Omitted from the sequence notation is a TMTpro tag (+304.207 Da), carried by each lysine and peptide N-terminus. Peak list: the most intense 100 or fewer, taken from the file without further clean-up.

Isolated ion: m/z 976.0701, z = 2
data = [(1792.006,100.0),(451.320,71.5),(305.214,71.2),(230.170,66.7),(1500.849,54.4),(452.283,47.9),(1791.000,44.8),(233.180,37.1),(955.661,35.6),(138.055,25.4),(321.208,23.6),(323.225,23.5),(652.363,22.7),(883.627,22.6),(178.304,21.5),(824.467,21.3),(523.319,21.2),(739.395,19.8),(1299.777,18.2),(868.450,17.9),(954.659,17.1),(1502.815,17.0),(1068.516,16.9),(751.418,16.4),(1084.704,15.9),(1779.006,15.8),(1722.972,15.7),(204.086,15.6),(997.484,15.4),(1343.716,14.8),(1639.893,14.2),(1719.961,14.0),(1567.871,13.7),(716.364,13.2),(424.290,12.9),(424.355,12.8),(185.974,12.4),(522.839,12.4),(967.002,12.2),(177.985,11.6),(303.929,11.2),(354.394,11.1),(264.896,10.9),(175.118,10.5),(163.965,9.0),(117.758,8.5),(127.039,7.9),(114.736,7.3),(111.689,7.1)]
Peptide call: FAESEEAKK
Confidence: 0.99
Calculated monoisotopic mass: 1950.1244 Da
Mass error: +0.7 ppm
Intensity explained: 31%
Backbone bonds with an ion: 7 of 8
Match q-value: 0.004
Annotated peaks:
- y1 +K, 451.32
- y2 +K, 883.63
- y3 +A, 954.66
- y6 +SEE, 1299.78
- b1 +F, 452.28
- b2 +A, 523.32
- b3 +E, 652.36
- b4 +S, 739.40
- b6 +EE, 997.48
- b7 +A, 1068.52
- a1, 424.29
- cleaved tag, 305.21

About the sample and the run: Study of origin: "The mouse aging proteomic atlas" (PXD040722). Organism(s): Mus musculus. Proteolytic enzyme: trypsin. Source instrument: Orbitrap Fusion Lumos.